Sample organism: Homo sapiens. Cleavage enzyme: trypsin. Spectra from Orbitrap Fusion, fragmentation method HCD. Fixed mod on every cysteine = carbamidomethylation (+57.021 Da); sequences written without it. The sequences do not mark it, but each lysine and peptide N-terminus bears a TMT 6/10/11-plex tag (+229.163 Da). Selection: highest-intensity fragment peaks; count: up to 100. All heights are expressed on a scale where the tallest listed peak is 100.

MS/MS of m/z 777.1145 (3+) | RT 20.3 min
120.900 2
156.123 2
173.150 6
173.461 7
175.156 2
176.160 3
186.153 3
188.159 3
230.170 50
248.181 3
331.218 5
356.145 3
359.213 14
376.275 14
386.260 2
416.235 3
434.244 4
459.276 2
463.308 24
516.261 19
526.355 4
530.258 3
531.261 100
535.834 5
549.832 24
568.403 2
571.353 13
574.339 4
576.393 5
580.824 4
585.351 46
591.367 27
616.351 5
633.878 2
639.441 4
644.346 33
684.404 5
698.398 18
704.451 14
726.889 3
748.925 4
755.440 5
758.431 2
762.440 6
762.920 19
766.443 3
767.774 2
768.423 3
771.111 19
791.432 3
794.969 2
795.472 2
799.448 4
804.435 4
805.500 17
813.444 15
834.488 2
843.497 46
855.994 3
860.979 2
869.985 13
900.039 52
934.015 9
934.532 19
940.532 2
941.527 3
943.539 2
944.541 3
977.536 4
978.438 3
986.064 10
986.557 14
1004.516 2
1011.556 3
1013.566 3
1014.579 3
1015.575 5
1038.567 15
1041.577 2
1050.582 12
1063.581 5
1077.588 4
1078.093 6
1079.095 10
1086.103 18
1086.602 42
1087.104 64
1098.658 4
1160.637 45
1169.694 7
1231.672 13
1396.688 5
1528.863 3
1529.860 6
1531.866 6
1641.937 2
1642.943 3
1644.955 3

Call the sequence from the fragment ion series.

For the precursor at m/z 777.1145 in charge state 3+, the neutral mass is 2328.322 Da.

y series from the C-terminal end, starting value H2O + H+ (19.018):
y1 376.275: +357.257 = K(+229.16)
y2 463.308: +87.033 = S
y3 591.367: +128.059 = Q
y4 704.451: +113.084 = L/I
y5 805.500: +101.049 = T
y7 1063.581: +258.081 = a mass that would fit E + E
y8 1160.637: +97.056 = P
y9 1231.672: +71.035 = A
From the last y ion to the whole peptide (MH+): 1097.66 = an unread stretch

The b ions, taken from the N-terminus, build up from a proton (1.007):
b1 359.213: +358.206 = E with the terminal +229.16
b2 416.235: +57.022 = G
b3 531.261: +115.026 = D
b4 644.346: +113.085 = L/I
b6 1098.658: +454.312 = a gap that could be K(+229.16) + P
b7 1169.694: +71.036 = A

Reading, N- to C-terminus: EGDL(454.312 Da)AP(258.081 Da)TLQSK (unresolved stretches are given as masses). L is written for L/I.

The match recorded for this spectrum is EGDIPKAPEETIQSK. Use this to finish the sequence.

PK(+229.16) weighs 454.311, for the gap of 454.312.
EE weighs 258.085, for the gap of 258.081.
Whole peptide: calculated 2328.315 Da, measured 2328.322.

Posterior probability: 99%
Fragment ions: 230.170 [whole tag] | 331.218 [a_1] | 356.145 [int(PEE)] | 359.213 [b_1] | 376.275 [y_1] | 416.235 [b_2] | 463.308 [y_2] | 526.355 [int(PKA)] | 531.261 [b_3] | 549.832 [b_6++] | 568.403 [int(IPK)] | 574.339 [y_3-NH3] | 580.824 [y_8++] | 585.351 [b_7++] | 591.367 [y_3] | 616.351 [a_4] | 633.878 [b_8++] | 639.441 [int(IPKA)] | 644.346 [b_4] | 698.398 [b_9++] | 704.451 [y_4] | 762.920 [b_10++] | 771.111 [p-H2O+++] | 794.969 [y_10++] | 795.472 [y_10++ 13C] | 804.435 [b_11-H2O++] | 805.500 [y_5] | 813.444 [b_11++] | 834.488 [y_11-H2O++] | 843.497 [y_11++] | 860.979 [b_12-H2O++] | 869.985 [b_12++] | 900.039 [y_12++] | 934.015 [b_13++] | 977.536 [b_14++] | 986.064 [y_14++] | 986.557 [y_14++ 13C] | 1063.581 [y_7] | 1098.658 [b_6] | 1160.637 [y_8] | 1169.694 [b_7] | 1231.672 [y_9]